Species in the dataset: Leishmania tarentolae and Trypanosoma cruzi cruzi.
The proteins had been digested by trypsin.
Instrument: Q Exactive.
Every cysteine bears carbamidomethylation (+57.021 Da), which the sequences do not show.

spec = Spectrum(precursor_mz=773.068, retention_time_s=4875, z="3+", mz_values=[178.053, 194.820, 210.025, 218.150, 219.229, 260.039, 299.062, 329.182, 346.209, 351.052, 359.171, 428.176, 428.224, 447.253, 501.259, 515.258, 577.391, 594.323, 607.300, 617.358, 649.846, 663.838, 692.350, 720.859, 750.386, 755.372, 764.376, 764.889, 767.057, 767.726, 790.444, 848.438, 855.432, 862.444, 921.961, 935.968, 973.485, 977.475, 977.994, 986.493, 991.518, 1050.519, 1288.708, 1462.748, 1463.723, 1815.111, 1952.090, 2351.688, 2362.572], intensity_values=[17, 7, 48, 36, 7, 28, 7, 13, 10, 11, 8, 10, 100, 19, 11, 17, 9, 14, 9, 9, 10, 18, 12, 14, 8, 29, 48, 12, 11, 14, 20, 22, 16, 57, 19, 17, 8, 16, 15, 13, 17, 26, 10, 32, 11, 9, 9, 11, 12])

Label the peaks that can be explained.
y2 at 218.150, y3 at 346.209, y4 at 447.253, y5 at 594.323, y7 at 790.444, y10 at 991.518, y15 at 1462.748, b8 at 855.432, b8++ at 428.224, b10++ at 515.258, b12++ at 607.300, b13++ at 663.838, b14++ at 692.350, b15++ at 720.859, b16++ at 764.376, b18++ at 862.444, b19++ at 935.968, b20++ at 986.493, b21++ at 1050.519, y3-NH3 at 329.182, b16-H2O++ at 755.372, b20-H2O++ at 977.475, b20-NH3++ at 977.994, precursor-H2O+++ at 767.057

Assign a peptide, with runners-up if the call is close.
RAGRGEIDSSPSLGGSPVFTQAK, very high